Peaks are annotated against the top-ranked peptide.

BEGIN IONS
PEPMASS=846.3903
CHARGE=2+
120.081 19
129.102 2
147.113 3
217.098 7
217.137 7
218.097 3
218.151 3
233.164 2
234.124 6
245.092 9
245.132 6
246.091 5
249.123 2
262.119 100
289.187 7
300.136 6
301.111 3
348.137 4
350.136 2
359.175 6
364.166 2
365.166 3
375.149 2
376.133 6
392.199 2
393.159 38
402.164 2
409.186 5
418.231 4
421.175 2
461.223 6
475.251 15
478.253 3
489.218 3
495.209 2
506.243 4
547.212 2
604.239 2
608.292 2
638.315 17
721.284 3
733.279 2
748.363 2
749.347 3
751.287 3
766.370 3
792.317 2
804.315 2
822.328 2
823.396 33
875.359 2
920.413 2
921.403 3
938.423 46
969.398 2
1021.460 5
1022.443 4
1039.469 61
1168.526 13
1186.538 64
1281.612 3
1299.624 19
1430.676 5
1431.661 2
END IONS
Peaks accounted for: y1 +K 147.11; y2 +A 218.15; y3 +A 289.19; y4 +E 418.23; y5 +G 475.25; y6 +Y 638.32; y7 +Q 766.37; y8 +G 823.40; y9 +N[+0.9840] 938.42; y10 +T 1039.47; y11 +F 1186.54; y12 +L 1299.62; y13 +M 1430.68; b2 +FN 262.12; b3 +M 393.16; b4 +L 506.24; y1-H2O 129.10; y7-H2O 748.36; y7-NH3 749.35; y9-H2O 920.41; y9-NH3 921.40; y10-H2O 1021.46; y10-NH3 1022.44; y11-H2O 1168.53; y12-H2O 1281.61; b2-NH3 245.09; b3-H2O 375.15; b3-NH3 376.13; b4-NH3 489.22; a2 234.12; a3 365.17; internal-ML-CO 217.14; internal-NM-CO 218.10; internal-ML 245.13; internal-NM 246.09; internal-FT 249.12; internal-YGE 350.14; internal-NML 359.18; internal-MLF 392.20; internal-TN[+0.9840]GQ 402.16; internal-FTN[+0.9840]G 421.18; immonium F 120.08
Possible identities:
- FNMLFTN[+0.9840]GQYGEAAK, probability 99%
Modified residues: deamidation on N7; Calculated monoisotopic mass: 1690.7661 Da; Precursor error: -0.0 ppm; Share of listed intensity explained: 89%; Cleavages seen: 13 of 14; Neutral mass: 1690.766 Da

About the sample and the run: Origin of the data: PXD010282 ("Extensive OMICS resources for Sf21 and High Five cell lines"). Organisms in this study: Spodoptera frugiperda and Trichoplusia ni. Sample conditions: strain: High Five; material: cells; extract: tryptic peptides, high pH reversed-phase prefractionated; method: MaxQuant Andromeda peak list, HCD FTMS. Cleaved with trypsin. Processing: isotope clusters collapsed and converted to charge 1; other peaks left as measured.